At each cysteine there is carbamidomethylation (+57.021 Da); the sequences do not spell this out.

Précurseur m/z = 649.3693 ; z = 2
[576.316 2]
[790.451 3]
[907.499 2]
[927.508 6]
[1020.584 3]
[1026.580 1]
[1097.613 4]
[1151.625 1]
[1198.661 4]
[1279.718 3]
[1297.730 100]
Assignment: VTAVHK[+86.0368]ANIMK
Assignment confidence: 0.85
Lower-ranked matches: none close
PTMs: hydroxyisobutyrylation on K6
Precursor mass error: +1.3 ppm
Share of listed intensity explained: 98%
Bond coverage: 9 of 10
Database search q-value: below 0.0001
Order not shown by the fragments: A7-N8
Marked peaks: prec (1297.73); y7 (927.51); y10 (1198.66); y9 (1097.61); b9 (1020.58); y6 (790.45); b8 (907.50); y5 (576.32); b10 (1151.63); y8 (1026.58)

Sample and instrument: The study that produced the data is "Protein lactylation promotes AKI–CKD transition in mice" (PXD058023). Material from Mus musculus was analysed. The sample: material: kidney. The proteins underwent trypsin digestion. The mass spectrometer used for acquisition was timsTOF Pro. Multiply charged fragments may be listed at their singly charged m/z, since the data were charge-deconvoluted.